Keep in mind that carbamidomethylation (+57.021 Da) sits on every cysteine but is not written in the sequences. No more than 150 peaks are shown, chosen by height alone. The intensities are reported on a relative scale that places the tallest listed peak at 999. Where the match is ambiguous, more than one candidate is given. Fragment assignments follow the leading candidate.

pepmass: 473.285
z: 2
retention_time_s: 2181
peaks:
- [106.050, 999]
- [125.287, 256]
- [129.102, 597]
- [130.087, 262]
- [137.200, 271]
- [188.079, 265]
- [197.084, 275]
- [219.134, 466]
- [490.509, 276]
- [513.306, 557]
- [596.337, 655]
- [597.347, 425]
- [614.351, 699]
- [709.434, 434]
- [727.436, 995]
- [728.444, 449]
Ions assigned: 106.050 -> y1, 219.134 -> y2, 513.306 -> b5, 614.351 -> b6, 727.436 -> b7, 596.337 -> b6-H2O, 728.444 -> b7 isotope
Proposed peptides:
- KGDVLTLLS (99%)
Mods: none; Formula: C42H76N10O14; Theoretical neutral mass: 944.5542 Da; Cleavages seen: 4 of 8; Peptide ends: one end was not made by the enzyme; Order not shown by the fragments: K1-L5

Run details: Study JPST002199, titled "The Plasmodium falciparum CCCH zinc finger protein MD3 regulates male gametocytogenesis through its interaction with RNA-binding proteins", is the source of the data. Sample details: organism: Plasmodium falciparum. Protein digestion was performed with trypsin. The experiment used HCD for fragmentation.